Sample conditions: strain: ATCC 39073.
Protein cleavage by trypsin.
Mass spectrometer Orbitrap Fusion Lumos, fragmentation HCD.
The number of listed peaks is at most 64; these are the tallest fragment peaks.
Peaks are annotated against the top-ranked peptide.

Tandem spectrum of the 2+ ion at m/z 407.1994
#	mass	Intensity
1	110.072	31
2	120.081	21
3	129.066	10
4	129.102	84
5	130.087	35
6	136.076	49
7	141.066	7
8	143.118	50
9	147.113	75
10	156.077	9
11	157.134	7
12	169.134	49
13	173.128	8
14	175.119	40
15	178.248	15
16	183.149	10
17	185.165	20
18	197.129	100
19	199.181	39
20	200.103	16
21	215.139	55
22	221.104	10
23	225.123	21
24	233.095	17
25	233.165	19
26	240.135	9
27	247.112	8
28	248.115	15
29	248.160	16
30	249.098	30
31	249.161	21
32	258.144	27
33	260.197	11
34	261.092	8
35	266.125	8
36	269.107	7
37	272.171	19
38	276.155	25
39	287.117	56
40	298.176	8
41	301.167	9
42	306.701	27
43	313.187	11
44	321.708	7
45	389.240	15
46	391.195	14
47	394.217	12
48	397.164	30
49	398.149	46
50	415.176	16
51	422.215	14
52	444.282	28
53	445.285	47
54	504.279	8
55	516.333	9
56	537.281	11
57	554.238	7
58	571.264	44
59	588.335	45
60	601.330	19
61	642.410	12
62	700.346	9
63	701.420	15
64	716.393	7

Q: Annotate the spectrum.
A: 287.117 (y2 +HM) | 415.176 (y3 +Q) | 571.264 (y5 +GV) | 269.107 (y2-H2O) | 397.164 (y3-H2O) | 398.149 (y3-NH3) | 554.238 (y5-NH3) | 225.123 (b2-H2O) | 215.139 (a2) | 110.072 (H immonium)

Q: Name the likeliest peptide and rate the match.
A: ELGVQHM
ID confidence: high

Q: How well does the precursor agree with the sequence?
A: Taking 407.1998 as the calculated m/z, the error equals -1.0 ppm.

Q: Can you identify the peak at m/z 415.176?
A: The ion observed at m/z 415.176 is y3. It represents the last 3 residues (QHM), charge 1+.